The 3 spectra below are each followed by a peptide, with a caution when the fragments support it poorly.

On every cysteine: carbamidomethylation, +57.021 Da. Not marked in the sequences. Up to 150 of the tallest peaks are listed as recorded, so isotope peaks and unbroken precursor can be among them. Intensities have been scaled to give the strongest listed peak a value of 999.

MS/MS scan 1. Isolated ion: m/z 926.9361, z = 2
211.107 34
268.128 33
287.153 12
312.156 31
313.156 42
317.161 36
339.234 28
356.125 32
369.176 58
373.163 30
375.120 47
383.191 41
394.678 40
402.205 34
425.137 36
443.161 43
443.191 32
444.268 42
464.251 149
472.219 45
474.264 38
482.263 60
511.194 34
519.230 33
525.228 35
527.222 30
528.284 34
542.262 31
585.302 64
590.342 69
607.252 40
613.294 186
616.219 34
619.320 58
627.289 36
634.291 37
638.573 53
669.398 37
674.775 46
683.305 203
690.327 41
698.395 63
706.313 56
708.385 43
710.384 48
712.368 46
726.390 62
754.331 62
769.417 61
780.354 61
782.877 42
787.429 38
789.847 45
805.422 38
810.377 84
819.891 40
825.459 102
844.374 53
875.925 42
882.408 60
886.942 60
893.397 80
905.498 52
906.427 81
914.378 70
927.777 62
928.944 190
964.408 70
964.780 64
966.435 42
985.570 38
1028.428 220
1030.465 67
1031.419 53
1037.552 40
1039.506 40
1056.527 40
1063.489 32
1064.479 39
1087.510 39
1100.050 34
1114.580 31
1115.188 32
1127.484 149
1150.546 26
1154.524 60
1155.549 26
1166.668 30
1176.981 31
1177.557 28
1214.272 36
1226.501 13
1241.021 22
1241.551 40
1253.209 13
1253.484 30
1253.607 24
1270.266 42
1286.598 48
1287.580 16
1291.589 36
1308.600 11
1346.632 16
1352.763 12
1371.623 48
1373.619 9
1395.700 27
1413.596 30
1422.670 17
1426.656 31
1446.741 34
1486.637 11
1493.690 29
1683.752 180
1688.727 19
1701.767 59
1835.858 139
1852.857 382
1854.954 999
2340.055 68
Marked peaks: 312.156 [PVD internal], 369.176 [GPVD internal], 464.251 [b5-H2O+], 482.263 [b5+], 525.228 [y5+], 613.294 [b6+], 683.305 [y7+], 698.395 [a7+], 708.385 [b7-H2O+], 726.390 [b7+], 754.331 [y8+], 825.459 [b8+], 914.378 [y9+], 1028.428 [y10+], 1063.489 [y11-CH4SO+], 1127.484 [y11+], 1371.623 [y13+], 1486.637 [y14+], 1688.727 [b17-H2O+], 1852.857 [precursor+]
Sequences that fit:
- LGPVDMLVNCAGTSM[Oxidation]SGK, good

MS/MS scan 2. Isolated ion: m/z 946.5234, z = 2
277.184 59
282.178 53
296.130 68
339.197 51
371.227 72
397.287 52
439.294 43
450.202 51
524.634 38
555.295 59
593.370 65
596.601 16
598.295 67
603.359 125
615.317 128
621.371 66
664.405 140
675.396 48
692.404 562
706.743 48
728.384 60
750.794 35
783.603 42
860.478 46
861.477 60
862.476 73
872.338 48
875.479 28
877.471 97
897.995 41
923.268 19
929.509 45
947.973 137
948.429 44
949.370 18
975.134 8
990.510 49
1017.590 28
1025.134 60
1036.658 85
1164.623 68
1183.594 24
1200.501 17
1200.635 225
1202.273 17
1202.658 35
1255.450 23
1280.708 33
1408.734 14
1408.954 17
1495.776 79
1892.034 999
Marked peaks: 397.287 [b4+], 598.295 [y5-NH3+], 603.359 [b6-H2O+], 615.317 [y5+], 621.371 [b6+], 692.404 [b7+], 861.477 [y15++], 875.479 [y7+], 990.510 [y8+], 1017.590 [b10+], 1164.623 [b11+], 1183.594 [y10-NH3+], 1200.635 [y10+], 1408.734 [y12+], 1495.776 [y13+], 1892.034 [precursor+]
Sequences that fit:
- VALLSHAPLDFLPNTQR, firm

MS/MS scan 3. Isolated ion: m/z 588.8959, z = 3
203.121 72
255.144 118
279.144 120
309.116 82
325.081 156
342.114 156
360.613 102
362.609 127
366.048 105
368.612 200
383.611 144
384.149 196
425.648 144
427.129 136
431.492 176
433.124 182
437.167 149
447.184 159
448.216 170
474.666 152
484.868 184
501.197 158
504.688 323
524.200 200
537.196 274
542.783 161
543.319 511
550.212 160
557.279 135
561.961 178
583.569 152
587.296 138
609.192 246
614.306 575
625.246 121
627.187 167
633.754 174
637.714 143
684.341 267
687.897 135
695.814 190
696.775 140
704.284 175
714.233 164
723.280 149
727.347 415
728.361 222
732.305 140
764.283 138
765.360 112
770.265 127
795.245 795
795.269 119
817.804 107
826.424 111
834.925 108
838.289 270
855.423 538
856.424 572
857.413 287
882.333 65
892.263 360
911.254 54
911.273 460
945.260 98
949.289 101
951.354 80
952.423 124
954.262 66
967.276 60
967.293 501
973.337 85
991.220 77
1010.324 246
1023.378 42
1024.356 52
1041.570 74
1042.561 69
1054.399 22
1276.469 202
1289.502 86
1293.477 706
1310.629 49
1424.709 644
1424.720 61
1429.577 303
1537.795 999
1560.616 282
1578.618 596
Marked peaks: 723.280 [y12-H2O++], 732.305 [y12++], 1560.616 [b13+], 1578.618 [y13+]
Sequences that fit:
- ADDRQEGGDEWDWDA, tentative

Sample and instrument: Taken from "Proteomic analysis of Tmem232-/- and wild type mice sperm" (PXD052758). The origin of the sample is Mus musculus. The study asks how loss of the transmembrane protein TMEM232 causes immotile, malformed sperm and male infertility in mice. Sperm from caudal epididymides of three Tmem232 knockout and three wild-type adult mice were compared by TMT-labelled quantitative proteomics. Digestion protease: trypsin. Acquisition was done on timsTOF Pro. The software merged each recognised isotope cluster into one peak at charge 1.